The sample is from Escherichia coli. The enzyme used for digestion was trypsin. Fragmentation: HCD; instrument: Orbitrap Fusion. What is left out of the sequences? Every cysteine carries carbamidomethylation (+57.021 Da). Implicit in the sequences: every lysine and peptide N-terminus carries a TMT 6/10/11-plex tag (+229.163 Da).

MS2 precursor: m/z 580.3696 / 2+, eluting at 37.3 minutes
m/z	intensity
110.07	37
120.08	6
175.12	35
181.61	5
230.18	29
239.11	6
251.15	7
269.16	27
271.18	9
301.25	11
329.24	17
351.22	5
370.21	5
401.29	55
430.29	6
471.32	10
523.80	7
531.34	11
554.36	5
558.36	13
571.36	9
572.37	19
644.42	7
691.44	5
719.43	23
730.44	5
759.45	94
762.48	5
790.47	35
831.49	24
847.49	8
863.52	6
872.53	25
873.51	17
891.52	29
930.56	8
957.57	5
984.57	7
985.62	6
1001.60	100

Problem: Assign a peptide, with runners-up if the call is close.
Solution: VTTLDIIR 99%

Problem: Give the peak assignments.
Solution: 759.45 (b5); 401.29 (y3); 175.12 (y1); 872.53 (b6); 831.49 (y7); 329.24 (b1); 301.25 (a1); 531.34 (b3); 271.18 (y2-NH3); 571.36 (p-H2O^2+); 644.42 (b4); 430.29 (b2); 985.62 (b7); 730.44 (y6)

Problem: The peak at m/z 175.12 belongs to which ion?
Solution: You are looking at y1 at m/z 175.12, which corresponds to the last residue (R), charge 1+.